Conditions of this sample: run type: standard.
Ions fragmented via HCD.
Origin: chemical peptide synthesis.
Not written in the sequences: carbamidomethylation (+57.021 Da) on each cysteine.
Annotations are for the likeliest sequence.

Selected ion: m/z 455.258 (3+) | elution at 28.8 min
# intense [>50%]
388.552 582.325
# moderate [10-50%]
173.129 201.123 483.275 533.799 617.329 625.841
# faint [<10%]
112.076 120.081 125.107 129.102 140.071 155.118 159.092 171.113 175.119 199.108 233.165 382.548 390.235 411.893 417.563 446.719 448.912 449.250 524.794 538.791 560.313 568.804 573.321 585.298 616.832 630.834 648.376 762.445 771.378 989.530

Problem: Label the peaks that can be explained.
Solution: 582.325 -> y9++ | 388.552 -> y9+++ | 533.799 -> y8++ | 625.841 -> y10++ | 483.275 -> y7++ | 173.129 -> a2 | 201.123 -> b2 | 617.329 -> y10-NH3++ | 390.235 -> y6++ | 175.119 -> y1 | 573.321 -> y9-H2O++ | 616.832 -> y10-H2O++ | 199.108 -> internal PT | 417.563 -> y10+++ | 585.298 -> b5 | 171.113 -> internal PT-CO | 449.250 -> precursor-H2O+++ | 524.794 -> y8-H2O++ | 159.092 -> imm W

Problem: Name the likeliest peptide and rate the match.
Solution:
  LSPTWPTRLHR: high